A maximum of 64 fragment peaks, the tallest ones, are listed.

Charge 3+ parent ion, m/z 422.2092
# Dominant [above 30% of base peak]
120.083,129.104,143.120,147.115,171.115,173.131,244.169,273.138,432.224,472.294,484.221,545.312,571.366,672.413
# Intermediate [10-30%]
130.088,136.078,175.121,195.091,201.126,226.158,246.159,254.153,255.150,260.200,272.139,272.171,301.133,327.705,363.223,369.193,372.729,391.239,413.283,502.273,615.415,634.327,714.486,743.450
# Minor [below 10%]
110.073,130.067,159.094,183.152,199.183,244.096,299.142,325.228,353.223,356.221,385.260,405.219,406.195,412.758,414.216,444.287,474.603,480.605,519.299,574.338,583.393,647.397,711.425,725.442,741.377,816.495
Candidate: RDPDFDQFPK
Confidence in the match: firm
Modified residues: none
Formula: C57H81N15O18
Calculated mass: 1263.5884 Da
Mass error: +13.7 ppm
Backbone bonds with an ion: 8 of 9
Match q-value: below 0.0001
Source protein: 1,4-dihydroxy-2-naphthoyl-CoA synthase (menB, A0A2R8A3L4)
Residues: 261-270
Species: Carnobacterium divergens
Interpreted peaks: 120.083 -> imm. F, 129.104 -> y1-18, 130.088 -> y1-17, 147.115 -> y1, 226.158 -> y2-18, 244.169 -> y2, 272.139 -> b2, 369.193 -> b3, 391.239 -> y3, 484.221 -> b4, 502.273 -> y4-17, 519.299 -> y4, 634.327 -> y5
Probably co-isolated: VATVSLPR, charge 2, m/z 421.76; its peaks: 171.115 -> b2, 175.121 -> y1, 385.260 -> y3, 472.294 -> y4, 571.366 -> y5, 672.413 -> y6, 743.450 -> y7

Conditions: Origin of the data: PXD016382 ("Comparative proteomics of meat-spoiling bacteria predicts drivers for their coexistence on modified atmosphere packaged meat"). Experimental condition: material: bacterial cells; medium: meat simulation medium; time: exponential growth phase. Digestion enzyme: trypsin. Tandem mass spectra were obtained on Q Exactive HF-X by means of HCD fragmentation.